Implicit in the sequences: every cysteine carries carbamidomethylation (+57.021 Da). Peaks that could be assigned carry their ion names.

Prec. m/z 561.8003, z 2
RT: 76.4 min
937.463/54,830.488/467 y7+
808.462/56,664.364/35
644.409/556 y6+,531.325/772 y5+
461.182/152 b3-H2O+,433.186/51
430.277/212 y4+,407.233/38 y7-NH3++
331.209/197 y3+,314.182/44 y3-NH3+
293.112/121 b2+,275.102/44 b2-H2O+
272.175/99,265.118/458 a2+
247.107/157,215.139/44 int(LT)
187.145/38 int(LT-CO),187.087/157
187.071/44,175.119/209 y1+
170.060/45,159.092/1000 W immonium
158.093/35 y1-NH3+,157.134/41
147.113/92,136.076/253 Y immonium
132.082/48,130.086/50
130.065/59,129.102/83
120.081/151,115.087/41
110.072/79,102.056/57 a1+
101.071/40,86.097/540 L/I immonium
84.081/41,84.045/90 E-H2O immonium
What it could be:
* EYWLTVGVR | 0.99
Chemical formula: C53H79N13O14
Calculated monoisotopic mass: 1121.5869 Da
Cleavages seen: 6 of 8
Protein: Class I SAM-dependent methyltransferase (EHO51_17880, A0A3G8MAP6)
Position in protein: 260-268
Measured neutral mass: 1121.586 Da
Order taken from the database: E1-Y2, G7-V8

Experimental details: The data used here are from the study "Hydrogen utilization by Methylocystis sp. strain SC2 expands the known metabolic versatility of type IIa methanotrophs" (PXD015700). organism=Methylocystis hydrogenophila. Experimental condition: strain: SC2; material: cells. Protease used: trypsin. Acquired on Q Exactive.